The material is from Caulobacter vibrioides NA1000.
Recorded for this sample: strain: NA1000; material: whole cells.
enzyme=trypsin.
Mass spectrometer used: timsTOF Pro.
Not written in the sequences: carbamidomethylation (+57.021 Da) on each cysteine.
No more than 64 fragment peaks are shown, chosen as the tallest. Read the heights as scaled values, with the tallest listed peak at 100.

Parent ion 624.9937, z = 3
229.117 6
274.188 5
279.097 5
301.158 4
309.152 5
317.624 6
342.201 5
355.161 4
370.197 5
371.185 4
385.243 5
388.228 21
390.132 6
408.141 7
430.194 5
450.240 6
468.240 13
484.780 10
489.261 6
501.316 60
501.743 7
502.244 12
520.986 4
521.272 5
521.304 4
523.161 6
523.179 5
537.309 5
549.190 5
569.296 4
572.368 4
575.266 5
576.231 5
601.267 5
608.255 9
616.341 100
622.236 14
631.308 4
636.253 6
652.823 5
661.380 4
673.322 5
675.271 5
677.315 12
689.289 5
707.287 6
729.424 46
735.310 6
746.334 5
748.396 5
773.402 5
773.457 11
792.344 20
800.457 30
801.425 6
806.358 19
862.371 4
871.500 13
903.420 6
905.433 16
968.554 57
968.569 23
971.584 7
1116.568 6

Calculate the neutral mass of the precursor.
1871.959 Da, calculated as (m/z − 1.00728) × 3.

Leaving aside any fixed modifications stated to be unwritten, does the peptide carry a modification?
No modification to report.

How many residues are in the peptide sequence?
It has 18 residues.

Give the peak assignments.
388.23 y4, 501.32 y5, 616.34 y6, 729.42 y7, 800.46 y8, 871.50 y9, 968.55 y10, 484.78 y10 2+, 677.32 b6, 792.34 b7, 905.43 b8, 229.12 int DL, 279.10 int DY, 342.20 int IDI, 390.13 int DYE-H2O, 408.14 int DYE

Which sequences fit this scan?
AVVDYEDLPAAIDIAAAR [99%]

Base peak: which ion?
m/z 616.341 is assigned as y6, that is, the last 6 residues (DIAAAR), charge 1+.

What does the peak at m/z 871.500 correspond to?
The m/z 871.500 peak is y9, meaning the last 9 residues (AAIDIAAAR), charge 1+.

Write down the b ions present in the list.
b6, b7 and b8.

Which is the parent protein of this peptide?
Xanthine dehydrogenase large subunit (CCNA_02701, A0A0H3CAI4), residues 130 to 147.